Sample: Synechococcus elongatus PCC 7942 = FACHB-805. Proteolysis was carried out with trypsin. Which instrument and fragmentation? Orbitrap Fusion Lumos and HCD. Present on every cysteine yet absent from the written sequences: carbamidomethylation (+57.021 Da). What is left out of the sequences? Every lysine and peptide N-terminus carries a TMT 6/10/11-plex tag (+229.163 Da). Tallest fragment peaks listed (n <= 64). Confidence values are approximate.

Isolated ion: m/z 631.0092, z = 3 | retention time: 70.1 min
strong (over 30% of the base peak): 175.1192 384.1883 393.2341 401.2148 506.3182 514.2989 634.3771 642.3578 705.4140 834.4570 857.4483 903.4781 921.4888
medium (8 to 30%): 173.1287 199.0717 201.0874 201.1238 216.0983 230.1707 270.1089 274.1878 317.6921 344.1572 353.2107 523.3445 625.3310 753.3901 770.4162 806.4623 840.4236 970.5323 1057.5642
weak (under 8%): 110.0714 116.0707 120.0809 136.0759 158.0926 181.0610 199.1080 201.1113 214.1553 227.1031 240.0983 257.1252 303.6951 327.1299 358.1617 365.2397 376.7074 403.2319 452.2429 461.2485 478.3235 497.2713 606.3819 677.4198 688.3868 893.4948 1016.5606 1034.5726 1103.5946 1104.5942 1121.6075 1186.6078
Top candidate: YLQAESISQQLPER (prob. 99%)
Modified residues: only the fixed ones; Formula: C80[13C]4H136N21[15N]O27; Theoretical neutral mass: 1890.0050 Da; Cleavages seen: 12 of 13; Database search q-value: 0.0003
Fragment ions:
175.1192 → y1+
401.2148 → y3+
201.1113 → y3++
514.2989 → y4+
642.3578 → y5+
770.4162 → y6+
857.4483 → y7+
970.5323 → y8+
1057.5642 → y9+
1186.6078 → y10+
393.2341 → b1+
506.3182 → b2+
634.3771 → b3+
705.4140 → b4+
834.4570 → b5+
921.4888 → b6+
1034.5726 → b7+
1121.6075 → b8+
158.0926 → y1-NH3+
384.1883 → y3-NH3+
497.2713 → y4-NH3+
753.3901 → y6-NH3+
376.7074 → y6-H2O++
840.4236 → y7-NH3+
688.3868 → b4-NH3+
903.4781 → b6-H2O+
1016.5606 → b7-H2O+
1103.5946 → b8-H2O+
365.2397 → a1+
478.3235 → a2+
606.3819 → a3+
677.4198 → a4+
806.4623 → a5+
893.4948 → a6+
625.3310 → p-NH3+++
173.1287 → SI-CO internal
199.1080 → PE-CO internal
201.0874 → AE internal
201.1238 → SI internal
216.0983 → SQ internal
227.1031 → PE internal
257.1252 → QQ internal
344.1572 → SQQ internal
136.0759 → imm(Y)
230.1707 → whole tag
1104.5942 → b8-H2O+ iso1